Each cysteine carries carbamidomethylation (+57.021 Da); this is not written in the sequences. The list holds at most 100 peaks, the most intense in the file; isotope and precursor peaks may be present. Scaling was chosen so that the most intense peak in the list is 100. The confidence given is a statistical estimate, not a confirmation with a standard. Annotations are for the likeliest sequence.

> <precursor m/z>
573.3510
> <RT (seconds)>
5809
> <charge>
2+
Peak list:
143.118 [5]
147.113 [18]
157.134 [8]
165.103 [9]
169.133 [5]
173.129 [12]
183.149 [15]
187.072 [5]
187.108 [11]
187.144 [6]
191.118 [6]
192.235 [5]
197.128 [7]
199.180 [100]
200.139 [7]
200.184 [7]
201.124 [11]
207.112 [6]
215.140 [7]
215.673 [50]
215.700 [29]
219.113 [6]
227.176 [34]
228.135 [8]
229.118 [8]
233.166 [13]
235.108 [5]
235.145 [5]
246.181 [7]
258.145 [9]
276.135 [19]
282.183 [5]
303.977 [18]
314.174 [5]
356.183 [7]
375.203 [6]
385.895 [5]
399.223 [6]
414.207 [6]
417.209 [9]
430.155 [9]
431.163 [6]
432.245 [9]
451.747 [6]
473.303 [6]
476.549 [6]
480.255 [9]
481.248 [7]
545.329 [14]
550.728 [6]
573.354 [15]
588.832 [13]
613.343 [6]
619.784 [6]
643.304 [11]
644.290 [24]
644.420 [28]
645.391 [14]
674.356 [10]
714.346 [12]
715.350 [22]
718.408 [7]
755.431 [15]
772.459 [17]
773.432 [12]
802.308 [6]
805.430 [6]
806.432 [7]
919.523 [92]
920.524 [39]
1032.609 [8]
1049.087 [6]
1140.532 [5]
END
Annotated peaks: 147.113 -> y1 | 199.180 -> a2 | 200.184 -> a2 iso1 | 227.176 -> b2 | 246.181 -> y2 | 375.203 -> FQV internal | 399.223 -> VLDA internal | 432.245 -> y4 | 545.329 -> y5 | 573.354 -> parent++ | 755.431 -> y7-NH3 | 772.459 -> y7 | 919.523 -> y8 | 920.524 -> y8 iso1 | 1032.609 -> y9
Candidates:
#1 LIFQVLDAVK [almost certain]
Modified residues: none
Formula: C55H92N12O14
Explained intensity: 40%
Backbone bonds with an ion: 7 of 9
From protein: calcium/calmodulin-dependent protein kinase (CAMK1, A0AAA9TP92)
Location: 146-155
Taxon: Bos taurus
Neutral mass: 1144.687 Da
Order taken from the database: Q4-V5, D7-A8

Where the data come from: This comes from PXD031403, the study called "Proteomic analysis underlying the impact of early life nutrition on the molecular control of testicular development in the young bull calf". Species sampled: Bos taurus. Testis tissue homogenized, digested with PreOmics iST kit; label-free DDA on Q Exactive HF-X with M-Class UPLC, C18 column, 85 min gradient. Digestion: trypsin. The technique used to fragment the peptides was HCD.